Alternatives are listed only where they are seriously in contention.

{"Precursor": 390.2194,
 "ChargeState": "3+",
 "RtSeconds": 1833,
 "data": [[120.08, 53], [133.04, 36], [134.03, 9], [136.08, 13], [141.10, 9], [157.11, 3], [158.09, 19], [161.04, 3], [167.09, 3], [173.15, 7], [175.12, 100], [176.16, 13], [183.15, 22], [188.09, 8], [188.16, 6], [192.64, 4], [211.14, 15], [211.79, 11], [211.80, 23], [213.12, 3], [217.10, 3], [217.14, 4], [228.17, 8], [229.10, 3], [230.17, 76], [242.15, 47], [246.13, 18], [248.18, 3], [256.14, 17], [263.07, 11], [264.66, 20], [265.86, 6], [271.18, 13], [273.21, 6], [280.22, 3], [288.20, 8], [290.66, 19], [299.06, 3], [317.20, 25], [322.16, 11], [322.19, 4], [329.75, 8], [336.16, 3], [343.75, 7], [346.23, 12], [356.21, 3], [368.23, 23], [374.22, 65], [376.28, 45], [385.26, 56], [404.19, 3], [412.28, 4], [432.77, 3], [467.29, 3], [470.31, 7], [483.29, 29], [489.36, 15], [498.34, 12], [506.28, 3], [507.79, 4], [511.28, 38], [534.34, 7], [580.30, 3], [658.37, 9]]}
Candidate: (+229.16)-SGHC(+57.02)IPLR (very high, 99%)
Modified residues: a TMT 6/10/11-plex tag on the N-terminus and carbamidomethylation on C4
Chemical formula: C47[13C]4H86N15[15N]O13S
Backbone bonds with an ion: 7 of 7
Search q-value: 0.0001
Residues the ladder does not order: none
Fragment annotation:
- C(cam) immonium, 133.04
- y(1)-H2O, 157.11
- y(1)-NH3, 158.09
- y(1), 175.12
- internal IP-CO, 183.15
- internal IP, 211.14
- whole tag, 230.17
- b(3)^2, 256.14
- y(2)-NH3, 271.18
- y(2), 288.20
- b(1), 317.20
- b(4)^2, 336.16
- a(2), 346.23
- b(2)-H2O, 356.21
- y(3)-NH3, 368.23
- b(2), 374.22
- y(3), 385.26
- a(3), 483.29
- y(4), 498.34
- b(3), 511.28
- y(5), 658.37

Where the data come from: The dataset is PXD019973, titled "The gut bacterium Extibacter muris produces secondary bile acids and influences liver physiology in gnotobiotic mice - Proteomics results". The sample was taken from Mus musculus. The protein sample was treated with trypsin for digestion. MS used: Q Exactive HF.